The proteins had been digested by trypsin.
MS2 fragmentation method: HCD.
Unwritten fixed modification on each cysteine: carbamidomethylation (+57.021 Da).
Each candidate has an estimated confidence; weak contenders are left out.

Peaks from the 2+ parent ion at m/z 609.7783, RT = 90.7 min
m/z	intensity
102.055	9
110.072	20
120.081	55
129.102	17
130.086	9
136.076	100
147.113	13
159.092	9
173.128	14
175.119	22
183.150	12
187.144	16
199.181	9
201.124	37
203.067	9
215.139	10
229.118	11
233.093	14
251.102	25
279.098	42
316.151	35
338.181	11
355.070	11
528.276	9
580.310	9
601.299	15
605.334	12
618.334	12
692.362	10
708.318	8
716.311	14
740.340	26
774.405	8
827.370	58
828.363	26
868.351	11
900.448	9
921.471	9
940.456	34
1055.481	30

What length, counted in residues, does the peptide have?
Peptide length = 9 residues.

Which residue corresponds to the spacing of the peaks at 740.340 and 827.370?
Delta = 87.030; match: serine (S) (residue mass 87.032).

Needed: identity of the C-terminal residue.
R, arginine.

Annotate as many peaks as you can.
175.119 y1 | 338.181 y2 | 580.310 y4 | 740.340 y5 | 827.370 y6 | 940.456 y7 | 1055.481 y8 | 279.098 b2 | 251.102 a2 | 173.128 int LS-CO | 201.124 int LS | 229.118 int DL | 316.151 int DLS | 102.055 imm(E) | 136.076 imm(Y)

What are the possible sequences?
YDLSCELYR (confident, 99%)